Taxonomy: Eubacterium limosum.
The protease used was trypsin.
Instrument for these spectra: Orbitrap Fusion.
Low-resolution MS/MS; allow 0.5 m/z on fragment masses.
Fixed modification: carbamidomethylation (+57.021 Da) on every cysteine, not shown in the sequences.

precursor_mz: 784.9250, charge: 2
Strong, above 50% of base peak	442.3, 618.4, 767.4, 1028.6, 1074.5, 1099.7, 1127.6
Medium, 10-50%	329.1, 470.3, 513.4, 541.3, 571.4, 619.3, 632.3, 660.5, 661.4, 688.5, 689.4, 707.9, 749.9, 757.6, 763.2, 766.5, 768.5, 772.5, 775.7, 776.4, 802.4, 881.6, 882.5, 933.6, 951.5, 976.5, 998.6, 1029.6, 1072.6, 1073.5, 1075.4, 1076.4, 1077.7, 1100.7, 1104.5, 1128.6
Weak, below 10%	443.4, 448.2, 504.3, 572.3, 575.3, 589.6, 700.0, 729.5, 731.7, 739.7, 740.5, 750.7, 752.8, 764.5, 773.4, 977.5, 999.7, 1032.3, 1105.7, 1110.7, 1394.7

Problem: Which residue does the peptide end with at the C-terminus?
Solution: Arginine [R].

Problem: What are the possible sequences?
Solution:
1. GIEGIAFNPVEPVAR [99%]

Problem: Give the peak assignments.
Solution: 442.3: y4; 443.4: y4 iso1; 470.3: b5; 513.4: a6; 541.3: b6; 571.4: y5; 572.3: y5 iso1; 688.5: b7; 689.4: b7 iso1; 700.0: y13^2; 767.4: y7; 768.5: y7 iso1; 802.4: b8; 881.6: y8; 882.5: y8 iso1; 998.6: b10; 999.7: b10 iso1; 1028.6: y9; 1029.6: y9 iso1; 1099.7: y10; 1100.7: y10 iso1; 1110.7: b11-NH3; 1127.6: b11; 1128.6: b11 iso1; 1394.7: b14

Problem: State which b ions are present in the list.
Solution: b5, b6, b7, b8, b10, b11 and b14.